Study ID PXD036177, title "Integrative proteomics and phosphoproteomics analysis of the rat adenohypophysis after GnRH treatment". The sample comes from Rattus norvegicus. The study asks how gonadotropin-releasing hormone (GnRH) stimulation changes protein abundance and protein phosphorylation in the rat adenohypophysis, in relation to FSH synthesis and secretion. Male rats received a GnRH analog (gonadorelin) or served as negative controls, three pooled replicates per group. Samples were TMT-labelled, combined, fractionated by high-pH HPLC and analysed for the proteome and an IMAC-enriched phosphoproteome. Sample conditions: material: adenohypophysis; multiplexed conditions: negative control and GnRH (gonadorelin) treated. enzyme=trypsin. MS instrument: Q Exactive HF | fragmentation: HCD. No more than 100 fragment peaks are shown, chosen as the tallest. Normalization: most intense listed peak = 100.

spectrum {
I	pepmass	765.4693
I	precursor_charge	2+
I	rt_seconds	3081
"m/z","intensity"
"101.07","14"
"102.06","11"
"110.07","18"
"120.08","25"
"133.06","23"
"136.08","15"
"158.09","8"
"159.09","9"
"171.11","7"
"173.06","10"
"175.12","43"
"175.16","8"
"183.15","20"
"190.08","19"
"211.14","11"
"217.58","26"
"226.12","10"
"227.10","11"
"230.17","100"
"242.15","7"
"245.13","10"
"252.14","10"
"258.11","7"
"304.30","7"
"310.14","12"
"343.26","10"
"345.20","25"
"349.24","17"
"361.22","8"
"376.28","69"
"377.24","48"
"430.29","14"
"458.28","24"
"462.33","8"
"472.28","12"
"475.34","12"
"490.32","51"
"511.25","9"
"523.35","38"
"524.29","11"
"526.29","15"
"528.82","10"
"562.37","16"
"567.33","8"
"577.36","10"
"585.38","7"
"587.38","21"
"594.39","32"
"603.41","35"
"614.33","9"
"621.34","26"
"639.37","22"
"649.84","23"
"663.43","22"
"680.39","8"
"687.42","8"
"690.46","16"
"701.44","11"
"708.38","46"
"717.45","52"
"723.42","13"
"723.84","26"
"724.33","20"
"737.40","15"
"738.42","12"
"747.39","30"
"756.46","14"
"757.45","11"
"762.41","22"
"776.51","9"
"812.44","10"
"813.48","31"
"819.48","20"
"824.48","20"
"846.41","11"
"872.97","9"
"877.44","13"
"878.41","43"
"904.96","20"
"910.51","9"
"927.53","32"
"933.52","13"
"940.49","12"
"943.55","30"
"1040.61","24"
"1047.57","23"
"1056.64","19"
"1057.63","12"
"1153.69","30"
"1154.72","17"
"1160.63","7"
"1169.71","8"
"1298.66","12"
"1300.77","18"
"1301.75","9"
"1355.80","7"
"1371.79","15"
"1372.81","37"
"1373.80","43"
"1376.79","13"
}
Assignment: [TMT6plex]-FLINPELIVSR, 0.99
PTMs: a TMT 6/10/11-plex tag on the N-terminus; Monoisotopic mass: 1528.9180 Da; Error: +3.9 ppm; Bonds covered: 8 of 10; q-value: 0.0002; Protein match: Poly(ADP-ribose) glycohydrolase (Parg, Q9QYM2); Protein's organism: Rattus norvegicus; Precursor neutral mass: 1528.924 Da
Peak labels: 175.12 y1; 361.22 y3; 587.38 y5; 813.48 y7; 927.53 y8; 1040.61 y9; 1153.69 y10; 577.36 y10^2; 377.24 b1; 490.32 b2; 603.41 b3; 717.45 b4; 943.55 b6; 1056.64 b7; 1169.71 b8; 1355.80 b10; 158.09 y1-17; 245.13 y2-17; 910.51 y8-17; 349.24 a1; 462.33 a2; 756.46 p-18^2; 639.37 internal-PELIVS; 102.06 imm. E; 120.08 imm. F; 230.17 intact tag